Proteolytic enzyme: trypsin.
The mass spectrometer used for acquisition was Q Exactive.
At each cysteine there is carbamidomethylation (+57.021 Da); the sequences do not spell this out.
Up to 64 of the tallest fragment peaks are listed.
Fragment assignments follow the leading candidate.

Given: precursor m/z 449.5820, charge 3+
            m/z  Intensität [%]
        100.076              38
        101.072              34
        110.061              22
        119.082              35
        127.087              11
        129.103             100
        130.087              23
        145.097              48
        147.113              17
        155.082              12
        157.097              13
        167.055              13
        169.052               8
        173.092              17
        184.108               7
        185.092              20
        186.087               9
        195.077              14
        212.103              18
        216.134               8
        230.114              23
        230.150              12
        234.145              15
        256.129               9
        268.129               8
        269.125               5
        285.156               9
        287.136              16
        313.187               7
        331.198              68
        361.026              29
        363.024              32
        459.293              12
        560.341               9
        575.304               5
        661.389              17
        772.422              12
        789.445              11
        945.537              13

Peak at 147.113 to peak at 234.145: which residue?
Here the gap is 87.032, a match for serine (S) with its residue mass of 87.032.

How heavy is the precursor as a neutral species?
Computed: 1345.724 Da. Method: (m/z − 1.00728) × 3.

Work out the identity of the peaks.
101.072 [immonium Q]; 129.103 [y1-H2O]; 130.087 [y1-NH3]; 145.097 [a2]; 147.113 [y1]; 155.082 [b2-H2O]; 157.097 [y3-H2O^2]; 173.092 [b2]; 185.092 [int PS]; 186.087 [int QG]; 212.103 [int TQ-H2O]; 216.134 [y2-H2O]; 230.114 [int TQ]; 230.150 [y4^2]; 234.145 [y2]; 256.129 [b3-H2O]; 269.125 [int TQG-H2O]; 285.156 [int QGV]; 287.136 [int TQG]; 313.187 [y3-H2O]; 331.198 [y3]; 459.293 [y4]; 560.341 [y5]; 661.389 [y6]; 772.422 [y7-NH3]; 789.445 [y7]; 945.537 [y9]

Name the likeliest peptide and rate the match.
ATTQGVQTTKPSK (0.99)